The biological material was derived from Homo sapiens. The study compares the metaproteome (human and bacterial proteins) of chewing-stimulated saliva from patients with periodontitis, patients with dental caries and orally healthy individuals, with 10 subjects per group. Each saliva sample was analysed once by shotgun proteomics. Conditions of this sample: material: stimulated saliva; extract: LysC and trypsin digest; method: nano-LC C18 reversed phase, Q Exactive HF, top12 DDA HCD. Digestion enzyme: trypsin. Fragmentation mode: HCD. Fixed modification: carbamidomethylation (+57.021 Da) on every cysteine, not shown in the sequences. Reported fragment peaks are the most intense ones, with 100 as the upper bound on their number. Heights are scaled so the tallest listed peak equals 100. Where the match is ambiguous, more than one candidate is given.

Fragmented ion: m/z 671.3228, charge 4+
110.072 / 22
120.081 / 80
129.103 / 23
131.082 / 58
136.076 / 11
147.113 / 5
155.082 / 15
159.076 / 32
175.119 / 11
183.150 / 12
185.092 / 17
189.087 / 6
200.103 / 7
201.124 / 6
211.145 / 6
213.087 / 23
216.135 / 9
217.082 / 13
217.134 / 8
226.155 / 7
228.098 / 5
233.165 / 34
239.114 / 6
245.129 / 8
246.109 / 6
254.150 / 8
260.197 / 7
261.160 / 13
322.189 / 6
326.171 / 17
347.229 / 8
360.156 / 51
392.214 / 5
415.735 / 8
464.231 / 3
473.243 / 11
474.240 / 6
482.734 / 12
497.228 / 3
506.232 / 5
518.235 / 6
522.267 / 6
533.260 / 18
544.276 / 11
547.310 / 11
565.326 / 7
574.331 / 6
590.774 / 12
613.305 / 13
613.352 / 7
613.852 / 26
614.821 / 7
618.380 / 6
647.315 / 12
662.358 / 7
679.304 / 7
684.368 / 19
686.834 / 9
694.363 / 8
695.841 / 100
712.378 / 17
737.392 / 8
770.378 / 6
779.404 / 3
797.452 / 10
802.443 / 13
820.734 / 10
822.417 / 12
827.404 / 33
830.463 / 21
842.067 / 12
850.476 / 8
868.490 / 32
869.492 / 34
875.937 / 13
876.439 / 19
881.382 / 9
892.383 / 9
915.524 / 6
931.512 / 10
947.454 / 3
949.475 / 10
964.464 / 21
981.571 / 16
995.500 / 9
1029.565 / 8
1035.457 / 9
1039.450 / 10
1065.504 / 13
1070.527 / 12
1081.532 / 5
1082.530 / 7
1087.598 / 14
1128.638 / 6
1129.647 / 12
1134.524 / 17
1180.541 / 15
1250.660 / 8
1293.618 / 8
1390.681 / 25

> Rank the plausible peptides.
SASEVDRM[Oxidation]FPGVPLDTHDVFQYR
Confidence: 99%

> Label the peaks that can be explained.
y11 2+ at 695.841; F immonium at 120.081; a2 at 131.082; y6 at 827.404; b2 at 159.076; y11 at 1390.681; H immonium at 110.072; y7 at 964.464; y8 2+ at 533.260; y5 at 712.378; PLD internal at 326.171; y9 at 1180.541; PG internal at 155.082; y4 at 613.305; y8 at 1065.504; SE internal at 217.082; y7 2+ at 482.734; y9 2+ at 590.774; y10 2+ at 647.315; y14 2+ at 822.417; PL-CO internal at 183.150; y21 3+ at 842.067; y1 at 175.119; Y immonium at 136.076; b9 at 1039.450; b8 at 892.383; y11-H2O 2+ at 686.834; y10 at 1293.618; FP-CO internal at 217.134; FP internal at 245.129; PGV internal at 254.150; PLDTHD internal at 679.304; b3 at 246.109; TH internal at 239.114; PL internal at 211.145; SE-CO internal at 189.087; b3-H2O at 228.098; y11 3+ at 464.231

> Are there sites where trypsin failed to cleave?
1 in total, after R7.